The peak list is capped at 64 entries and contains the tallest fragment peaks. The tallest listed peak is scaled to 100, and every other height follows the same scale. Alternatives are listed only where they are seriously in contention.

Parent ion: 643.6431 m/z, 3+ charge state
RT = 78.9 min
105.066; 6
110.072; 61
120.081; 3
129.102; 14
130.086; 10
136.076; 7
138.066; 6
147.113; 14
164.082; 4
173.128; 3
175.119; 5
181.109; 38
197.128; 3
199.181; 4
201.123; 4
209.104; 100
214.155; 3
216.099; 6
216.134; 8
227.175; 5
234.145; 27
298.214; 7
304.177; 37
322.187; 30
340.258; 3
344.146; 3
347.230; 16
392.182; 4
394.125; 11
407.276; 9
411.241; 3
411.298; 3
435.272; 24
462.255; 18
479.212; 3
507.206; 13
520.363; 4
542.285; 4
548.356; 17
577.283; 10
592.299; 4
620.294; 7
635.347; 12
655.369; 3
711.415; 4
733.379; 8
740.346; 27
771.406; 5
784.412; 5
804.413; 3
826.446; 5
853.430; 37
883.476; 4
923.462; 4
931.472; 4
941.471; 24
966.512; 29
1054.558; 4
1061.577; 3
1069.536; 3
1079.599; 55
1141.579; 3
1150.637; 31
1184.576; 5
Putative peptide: SQGGSSIQDGEVELMVHR
Probability: 90%
Could also be: none close
Elemental formula: C78H129N25O30S; Theoretical neutral mass: 1927.9058 Da; Error: +0.9 ppm; Cleavages seen: 9 of 17; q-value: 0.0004; Order not shown by the fragments: S1-Q2, G3-Q8, G10-E11, V16-H17
Fragment ions:
105.066; 6 ?
110.072; 61 immonium H
120.081; 3 ?
129.102; 14 ?
130.086; 10 ?
136.076; 7 ?
138.066; 6 ?
147.113; 14 ?
164.082; 4 ?
173.128; 3 ?
175.119; 5 y1
181.109; 38 ?
197.128; 3 ?
199.181; 4 ?
201.123; 4 ?
209.104; 100 ?
214.155; 3 ?
216.099; 6 b2
216.134; 8 ?
227.175; 5 ?
234.145; 27 ?
298.214; 7 ?
304.177; 37 ?
322.187; 30 ?
340.258; 3 ?
344.146; 3 ?
347.230; 16 ?
392.182; 4 ?
394.125; 11 ?
407.276; 9 ?
411.241; 3 y3
411.298; 3 ?
435.272; 24 ?
462.255; 18 ?
479.212; 3 ?
507.206; 13 ?
520.363; 4 ?
542.285; 4 y4
548.356; 17 ?
577.283; 10 ?
592.299; 4 ?
620.294; 7 ?
635.347; 12 ?
655.369; 3 y5
711.415; 4 ?
733.379; 8 ?
740.346; 27 ?
771.406; 5 ?
784.412; 5 y6
804.413; 3 ?
826.446; 5 ?
853.430; 37 ?
883.476; 4 y7
923.462; 4 ?
931.472; 4 ?
941.471; 24 ?
966.512; 29 ?
1054.558; 4 ?
1061.577; 3 ?
1069.536; 3 y9
1079.599; 55 ?
1141.579; 3 ?
1150.637; 31 ?
1184.576; 5 y10
Probable second peptide in the scan: HALIIYDDLSK/2 at m/z 644.35, with 147.113 y1 | 209.104 b2 | 234.145 y2 | 322.187 b3 | 347.230 y3 | 435.272 b4 | 462.255 y4 | 548.356 b5 | 577.283 y5 | 711.415 b6 | 740.346 y6 | 826.446 b7 | 853.430 y7 | 941.471 b8 | 966.512 y8 | 1054.558 b9 | 1079.599 y9 | 1141.579 b10 | 1150.637 y10

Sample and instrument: Taxonomy: Dreissena rostriformis bugensis. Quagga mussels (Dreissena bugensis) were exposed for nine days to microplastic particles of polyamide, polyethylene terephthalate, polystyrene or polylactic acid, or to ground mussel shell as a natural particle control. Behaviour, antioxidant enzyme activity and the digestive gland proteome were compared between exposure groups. Sample details: material: digestive gland. The proteins had been digested by trypsin. Spectra were acquired on Q Exactive HF-X.